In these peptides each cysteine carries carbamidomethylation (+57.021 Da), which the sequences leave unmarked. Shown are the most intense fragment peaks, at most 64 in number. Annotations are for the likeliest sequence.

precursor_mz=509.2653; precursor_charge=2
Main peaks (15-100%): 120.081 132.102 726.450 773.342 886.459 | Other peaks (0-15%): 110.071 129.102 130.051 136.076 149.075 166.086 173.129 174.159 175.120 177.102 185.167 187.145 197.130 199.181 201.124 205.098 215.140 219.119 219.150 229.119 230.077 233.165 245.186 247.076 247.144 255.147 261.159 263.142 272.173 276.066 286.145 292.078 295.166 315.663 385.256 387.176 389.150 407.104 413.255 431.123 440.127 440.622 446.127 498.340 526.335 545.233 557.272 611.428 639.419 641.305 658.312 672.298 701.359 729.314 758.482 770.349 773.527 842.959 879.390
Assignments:
y1 175.120
y2-NH3 255.147
y2 272.173
b2 292.078
y3 385.256
b3 407.104
y4 498.340
y5 611.428
y6 726.450
Top candidate: MCDIILPR
ID confidence: good
Other contenders: none in contention
Molecular formula: C43H76N12O12S2
Calculated mass: 1016.5147 Da
Intensity explained: 14%
Backbone bonds with an ion: 6 of 7
Protein match: Pre-mRNA-splicing factor 38A (prpf38a, Q6DHU4)
Organism: Danio rerio

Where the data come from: The sample was taken from Danio rerio. Tissue lysis in NP-40 buffer, reduction/alkylation, protein aggregation capture on magnetic beads, trypsin/LysC digestion, C18 desalting; nanoLC 50 cm C18, 195 min gradient, Orbitrap Exploris 480 DDA Top15 HCD. The sample: material: gut; genotype: wild type. Digestion protease: trypsin. Instrument: Orbitrap Exploris 480, HCD.